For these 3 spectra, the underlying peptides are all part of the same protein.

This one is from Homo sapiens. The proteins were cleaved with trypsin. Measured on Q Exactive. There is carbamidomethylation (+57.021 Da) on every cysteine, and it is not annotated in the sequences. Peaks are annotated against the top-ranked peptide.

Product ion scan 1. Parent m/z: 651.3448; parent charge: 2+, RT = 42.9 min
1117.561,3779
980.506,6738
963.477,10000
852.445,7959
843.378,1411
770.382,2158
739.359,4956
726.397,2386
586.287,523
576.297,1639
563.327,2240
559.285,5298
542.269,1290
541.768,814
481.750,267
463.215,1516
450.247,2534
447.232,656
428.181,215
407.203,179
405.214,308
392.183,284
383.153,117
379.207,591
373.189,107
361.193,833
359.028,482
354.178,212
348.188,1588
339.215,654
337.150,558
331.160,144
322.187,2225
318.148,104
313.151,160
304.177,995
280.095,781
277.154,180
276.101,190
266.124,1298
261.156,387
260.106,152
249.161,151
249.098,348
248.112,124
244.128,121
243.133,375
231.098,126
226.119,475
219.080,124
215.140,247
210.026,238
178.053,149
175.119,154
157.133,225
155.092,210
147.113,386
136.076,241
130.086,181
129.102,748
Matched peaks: y1 (147.113), y2 (261.156), y3 (348.188), y4 (463.215), y5 (576.297), y6 (739.359), y7 (852.445), y8 (980.506), y9 (1117.561), y9^2 (559.285), b3 (322.187), b4 (450.247), b5 (563.327), b6 (726.397), y1-H2O (129.102), y1-NH3 (130.086), y2-NH3 (244.128), y3-NH3 (331.160), y8-NH3 (963.477), y8-H2O^2 (481.750), b3-H2O (304.177), a2 (157.133), internal-LY-CO (249.161), internal-HQ (266.124), internal-LY (277.154), internal-IHQ (379.207), internal-YLD (392.183), internal-QLY (405.214), internal-HQLY (542.269), Y immonium (136.076)
Rank 1: AIHQLYLDSNK (near certain)

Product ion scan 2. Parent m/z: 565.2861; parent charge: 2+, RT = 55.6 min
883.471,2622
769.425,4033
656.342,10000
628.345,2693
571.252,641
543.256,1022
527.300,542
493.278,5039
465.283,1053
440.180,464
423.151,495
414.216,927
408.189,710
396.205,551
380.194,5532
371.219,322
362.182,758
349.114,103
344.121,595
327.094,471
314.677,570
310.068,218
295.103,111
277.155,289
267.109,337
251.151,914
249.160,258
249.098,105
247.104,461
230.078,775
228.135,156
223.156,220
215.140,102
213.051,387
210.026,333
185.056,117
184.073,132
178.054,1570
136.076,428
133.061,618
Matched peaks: y1 (133.061), y2 (247.104), b3 (380.194), b4 (493.278), b5 (656.342), b6 (769.425), b7 (883.471), y2-NH3 (230.078), y3-NH3 (344.121), b3-H2O (362.182), a2 (215.140), a4 (465.283), a5 (628.345), internal-HL-CO (223.156), internal-LN (228.135), internal-EH-H2O (249.098), internal-LY-CO (249.160), internal-HL (251.151), internal-EH (267.109), internal-LY (277.155), internal-HLY (414.216), internal-HLYL (527.300), internal-EHLY (543.256), Y immonium (136.076)
Rank 1: LEHLYLNNN (near certain)

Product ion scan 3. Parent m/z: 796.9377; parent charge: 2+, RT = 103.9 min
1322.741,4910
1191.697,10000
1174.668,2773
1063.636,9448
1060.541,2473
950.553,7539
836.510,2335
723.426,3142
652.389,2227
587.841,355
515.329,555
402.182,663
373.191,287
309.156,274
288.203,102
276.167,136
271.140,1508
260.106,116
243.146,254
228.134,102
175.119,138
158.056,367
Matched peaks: y1 (175.119), y2 (288.203), y4 (515.329), y5 (652.389), y6 (723.426), y7 (836.510), y8 (950.553), y9 (1063.636), y10 (1191.697), y11 (1322.741), b1 (158.056), b2 (271.140), b3 (402.182), y10-NH3 (1174.668), y10-NH3^2 (587.841), b9-H2O (1060.541), a2 (243.146), internal-LN (228.134), internal-MQ (260.106), internal-LMQ (373.191)
Rank 1: [Carbamyl]-NLMQLNLAHNILR (very likely)

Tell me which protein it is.
Prolargin (PRELP, P51888).

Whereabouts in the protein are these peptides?
NLMQLNLAHNILR (222-234), AIHQLYLDSNK (243-253), LEHLYLNNN (313-321).

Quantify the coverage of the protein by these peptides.
33 of 382 residues; coverage 9%.